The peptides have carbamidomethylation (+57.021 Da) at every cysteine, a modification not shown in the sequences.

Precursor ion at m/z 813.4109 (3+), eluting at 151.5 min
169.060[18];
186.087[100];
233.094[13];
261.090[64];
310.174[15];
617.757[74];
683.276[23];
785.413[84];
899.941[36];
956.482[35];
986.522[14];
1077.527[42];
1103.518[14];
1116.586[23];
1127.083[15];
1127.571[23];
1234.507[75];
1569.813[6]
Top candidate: GQVNQLNDPQLKDYVETSVYK
Assignment confidence: good
PTMs: none; Molecular formula: C107H168N28O37; Share of listed intensity explained: 54%; Protein match: Putative beta-barrel assembly-enhancing protease (PP_1232, Q88NH7); Position in protein: 53-73; Taxon: Pseudomonas putida; Precursor neutral mass: 2437.211 Da; Stretches of unproven order: G1-Q2, N4-Q5, N7-D8, P9-K12, D13-V19, Y20-K21
Interpreted peaks: 169.060 b_2-NH3 | 186.087 b_2 | 310.174 y_2 | 785.413 y_13++ | 899.941 y_15++ | 956.482 y_16++ | 1077.527 y_18++ | 1103.518 y_9 | 1127.083 y_19++ | 1569.813 y_13

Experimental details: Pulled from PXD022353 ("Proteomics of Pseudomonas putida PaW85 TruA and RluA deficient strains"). The sample is from Pseudomonas putida KT2440. Digestion was done with trypsin. Spectra from LTQ Orbitrap XL.